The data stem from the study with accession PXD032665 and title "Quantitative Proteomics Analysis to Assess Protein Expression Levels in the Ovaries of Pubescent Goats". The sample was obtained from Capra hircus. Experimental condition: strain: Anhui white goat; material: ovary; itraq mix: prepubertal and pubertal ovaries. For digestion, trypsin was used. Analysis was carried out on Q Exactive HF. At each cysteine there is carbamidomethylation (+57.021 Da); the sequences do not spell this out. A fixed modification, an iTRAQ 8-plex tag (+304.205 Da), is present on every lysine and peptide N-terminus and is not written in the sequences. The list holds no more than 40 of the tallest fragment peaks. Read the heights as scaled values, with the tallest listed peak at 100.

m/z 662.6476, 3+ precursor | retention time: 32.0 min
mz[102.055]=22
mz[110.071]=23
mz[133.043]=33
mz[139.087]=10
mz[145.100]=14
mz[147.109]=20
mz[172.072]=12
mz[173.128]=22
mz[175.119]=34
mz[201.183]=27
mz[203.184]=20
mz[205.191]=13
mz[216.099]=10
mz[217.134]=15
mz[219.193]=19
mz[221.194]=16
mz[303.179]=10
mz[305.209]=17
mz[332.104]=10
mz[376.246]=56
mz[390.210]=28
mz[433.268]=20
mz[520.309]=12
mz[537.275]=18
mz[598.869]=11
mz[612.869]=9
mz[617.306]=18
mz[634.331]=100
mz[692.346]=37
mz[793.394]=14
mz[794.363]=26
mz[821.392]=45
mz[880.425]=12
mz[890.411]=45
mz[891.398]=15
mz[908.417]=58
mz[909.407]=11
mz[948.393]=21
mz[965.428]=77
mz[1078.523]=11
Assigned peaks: y1 at 175.119, y2 at 303.179, y3 at 390.210, y4 at 537.275, y5 at 634.331, y6 at 794.363, y8 at 965.428, b1 at 376.246, b2 at 433.268, b3 at 520.309, b5 at 692.346, b6 at 821.392, b7 at 908.417, b9 at 1078.523, y5-NH3 at 617.306, y8-NH3 at 948.393, b7-H2O at 890.411, a6 at 793.394, a7 at 880.425, int. GN at 172.072, int. SQ at 216.099, int. GNC at 332.104, immonium E at 102.055, immonium C(cam) at 133.043
Ranking: {"AGSDGESIGNCPFSQR": "99%"}
Molecular formula: C74[13C]7H128N25[15N]O30S | Error: -0.3 ppm | Matched intensity: 74% | Backbone bonds with an ion: 14 of 15 | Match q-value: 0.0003